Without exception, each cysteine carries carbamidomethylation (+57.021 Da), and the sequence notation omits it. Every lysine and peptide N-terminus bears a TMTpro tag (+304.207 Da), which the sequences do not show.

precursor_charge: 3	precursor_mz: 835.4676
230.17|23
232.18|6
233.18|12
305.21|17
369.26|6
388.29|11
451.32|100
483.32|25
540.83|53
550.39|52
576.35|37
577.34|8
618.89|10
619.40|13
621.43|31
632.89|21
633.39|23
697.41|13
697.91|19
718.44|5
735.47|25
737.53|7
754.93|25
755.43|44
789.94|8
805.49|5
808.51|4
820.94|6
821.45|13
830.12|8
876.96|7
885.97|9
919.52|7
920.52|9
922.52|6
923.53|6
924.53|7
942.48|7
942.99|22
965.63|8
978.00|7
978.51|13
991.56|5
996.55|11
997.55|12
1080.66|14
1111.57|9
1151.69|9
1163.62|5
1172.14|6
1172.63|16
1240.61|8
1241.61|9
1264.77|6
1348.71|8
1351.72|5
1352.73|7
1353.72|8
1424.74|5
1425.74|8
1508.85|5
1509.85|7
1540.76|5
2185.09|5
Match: KLDDAIEDCTNAVK [near certain, 99%]
Modifications: only the fixed ones; Chemical formula: C89[13C]21H185N21[15N]6O35S; Calculated mass: 2503.3774 Da; Error: +1.4 ppm; Bonds covered: 11 of 13; Measured neutral mass: 2503.381 Da
Labelled peaks: {"y1": 451.32, "y2": 550.39, "y3": 621.43, "y4": 735.47, "y6": 996.55, "y7": 1111.57, "y8": 1240.61, "y9": 1353.72, "y10": 1424.74, "b1++": 369.26, "b3": 965.63, "b3++": 483.32, "b4": 1080.66, "b4++": 540.83, "b5": 1151.69, "b5++": 576.35, "b6": 1264.77, "b6++": 632.89, "b7++": 697.41, "b8": 1508.85, "b8++": 754.93, "b11++": 942.48, "b12++": 978.00, "y4-NH3": 718.44, "b10-NH3++": 876.96, "tag ion": 305.21, "b6++ M+1": 633.39, "b7++ M+1": 697.91, "b8++ M+1": 755.43, "b12++ M+1": 978.51, "y6 M+1": 997.55, "y8 M+1": 1241.61, "y10 M+1": 1425.74, "b8 M+1": 1509.85}

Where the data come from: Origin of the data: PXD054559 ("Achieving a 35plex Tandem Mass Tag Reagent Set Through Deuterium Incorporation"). The specimen is from Homo sapiens. Recorded for this sample: material: cells. The enzyme used for digestion was trypsin. The fragmentation method was HCD.